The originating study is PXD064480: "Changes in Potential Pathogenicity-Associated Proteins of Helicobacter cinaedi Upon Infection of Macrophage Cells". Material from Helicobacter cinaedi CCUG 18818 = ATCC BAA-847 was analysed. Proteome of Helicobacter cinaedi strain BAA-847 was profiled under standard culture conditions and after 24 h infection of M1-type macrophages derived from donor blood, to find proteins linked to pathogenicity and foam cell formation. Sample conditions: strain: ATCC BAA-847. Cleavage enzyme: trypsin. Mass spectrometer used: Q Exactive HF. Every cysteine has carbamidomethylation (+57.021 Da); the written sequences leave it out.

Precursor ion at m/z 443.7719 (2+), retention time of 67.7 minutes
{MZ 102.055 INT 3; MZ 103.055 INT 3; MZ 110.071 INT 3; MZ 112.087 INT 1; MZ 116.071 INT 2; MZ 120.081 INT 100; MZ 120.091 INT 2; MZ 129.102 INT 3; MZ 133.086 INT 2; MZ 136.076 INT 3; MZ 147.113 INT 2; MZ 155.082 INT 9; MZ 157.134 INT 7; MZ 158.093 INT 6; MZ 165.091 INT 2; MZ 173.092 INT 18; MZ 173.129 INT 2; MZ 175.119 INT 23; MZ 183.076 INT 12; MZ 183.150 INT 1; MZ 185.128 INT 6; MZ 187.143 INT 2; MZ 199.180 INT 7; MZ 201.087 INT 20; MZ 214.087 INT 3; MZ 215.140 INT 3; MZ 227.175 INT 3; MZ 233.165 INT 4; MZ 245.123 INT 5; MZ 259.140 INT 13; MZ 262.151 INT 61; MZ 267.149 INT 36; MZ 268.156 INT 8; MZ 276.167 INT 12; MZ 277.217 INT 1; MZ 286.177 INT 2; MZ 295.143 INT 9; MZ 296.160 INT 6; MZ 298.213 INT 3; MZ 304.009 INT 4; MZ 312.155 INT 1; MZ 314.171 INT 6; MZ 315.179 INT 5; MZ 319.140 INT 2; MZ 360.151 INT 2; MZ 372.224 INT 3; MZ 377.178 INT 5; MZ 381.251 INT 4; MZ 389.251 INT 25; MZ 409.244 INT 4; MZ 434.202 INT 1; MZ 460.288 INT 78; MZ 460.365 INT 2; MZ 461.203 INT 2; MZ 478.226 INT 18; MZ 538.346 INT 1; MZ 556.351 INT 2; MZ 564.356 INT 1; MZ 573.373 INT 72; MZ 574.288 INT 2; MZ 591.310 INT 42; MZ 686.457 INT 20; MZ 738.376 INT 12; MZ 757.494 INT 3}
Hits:
  EAILAITR: 0.99
Mods: none
Molecular formula: C39H71N11O12
Monoisotopic mass: 885.5284 Da
Cleavages seen: 7 of 7
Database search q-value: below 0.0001
Species: Helicobacter cinaedi
Measured neutral mass: 885.529 Da
Order not shown by the fragments: none
Peaks accounted for: 460.288: y4, 573.373: y5, 389.251: y3, 175.119: y1, 686.457: y6, 201.087: b2, 173.092: a2, 259.140: y2-NH3, 276.167: y2, 183.076: b2-H2O, 199.180: internal-IL-CO, 157.134: internal-AI-CO, 185.128: internal-AI, 296.160: b3-H2O, 158.093: y1-NH3, 314.171: b3, 409.244: b4-H2O, 372.224: y3-NH3, 227.175: internal-IL, 215.140: internal-IT, 298.213: internal-AIL, 757.494: y7, 102.055: a1, 556.351: y5-NH3, 286.177: a3, 187.143: internal-IT-CO, 112.087: imm(R-NH3)
Likely co-fragmented peptide: FFITDSR (2+), giving 262.151: y2, 295.143: b2, 377.178: y3, 478.226: y4, 591.310: y5, 738.376: y6